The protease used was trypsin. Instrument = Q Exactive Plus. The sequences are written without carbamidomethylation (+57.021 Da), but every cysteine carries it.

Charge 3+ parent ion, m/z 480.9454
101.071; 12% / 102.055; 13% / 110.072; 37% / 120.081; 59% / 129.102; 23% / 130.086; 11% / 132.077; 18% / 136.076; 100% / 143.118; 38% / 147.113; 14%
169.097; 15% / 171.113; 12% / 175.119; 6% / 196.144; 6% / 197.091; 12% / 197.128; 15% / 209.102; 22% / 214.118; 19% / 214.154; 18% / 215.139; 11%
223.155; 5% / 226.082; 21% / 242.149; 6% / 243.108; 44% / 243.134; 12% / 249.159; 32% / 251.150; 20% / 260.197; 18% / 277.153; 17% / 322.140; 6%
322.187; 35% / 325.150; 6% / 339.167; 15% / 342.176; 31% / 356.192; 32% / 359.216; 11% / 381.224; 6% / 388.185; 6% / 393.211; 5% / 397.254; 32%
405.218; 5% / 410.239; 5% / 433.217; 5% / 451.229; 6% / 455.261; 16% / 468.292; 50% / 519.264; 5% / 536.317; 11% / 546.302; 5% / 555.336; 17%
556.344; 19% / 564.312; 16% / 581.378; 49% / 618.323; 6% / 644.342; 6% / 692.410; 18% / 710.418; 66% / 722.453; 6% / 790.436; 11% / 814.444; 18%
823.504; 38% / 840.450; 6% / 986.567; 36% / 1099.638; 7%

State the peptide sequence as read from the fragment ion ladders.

With a charge of 3+, the precursor at m/z 480.9454 amounts to 1439.814 Da as a neutral molecule.

y series, read from the C-terminus, beginning at water plus a proton (19.018):
y1 147.113: +128.095 = K
y2 260.197: +113.084 = L/I
y3 397.254: +137.057 = H
y4 468.292: +71.038 = A
y5 581.378: +113.086 = L/I
y6 710.418: +129.040 = E
y7 823.504: +113.086 = L/I
y8 986.567: +163.063 = Y
Remaining mass between the last y ion and MH+: 454.25 = residues left unassigned

The b series goes from the N-terminus, and its starting value is a proton (1.007):
b2 214.118: +213.111 = perhaps G + R, or N + V (order unknown)
b3 342.176: +128.058 = Q
b4 455.261: +113.085 = L/I
b5 618.323: +163.062 = Y

Sequence with mass gaps: {213.111}QLYLELAHLK. Mass does not tell L from I, so L stands for either.

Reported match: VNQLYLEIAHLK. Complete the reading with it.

213.111: VN, 213.111 by calculation
The whole peptide comes to 1439.814 Da, against 1439.814 measured.

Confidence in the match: high
Annotated peaks: {"136.076": "imm Y", "710.418": "y6", "468.292": "y4", "581.378": "y5", "243.108": "internal NQ", "823.504": "y7", "110.072": "imm H", "986.567": "y8", "322.187": "internal IAH", "397.254": "y3", "249.159": "internal LY-CO", "356.192": "internal NQL", "342.176": "b3", "129.102": "y1-H2O", "209.102": "internal AH", "251.150": "internal HL", "214.118": "b2", "692.410": "y6-H2O", "260.197": "y2", "214.154": "internal QL-CO", "277.153": "internal LY", "455.261": "b4", "147.113": "y1", "102.055": "imm E", "101.071": "imm Q", "197.091": "b2-NH3", "243.134": "internal LE", "215.139": "internal LE-CO", "130.086": "y1-NH3", "618.323": "b5", "451.229": "internal EIAH", "325.150": "b3-NH3", "242.149": "internal QL", "223.155": "internal HL-CO"}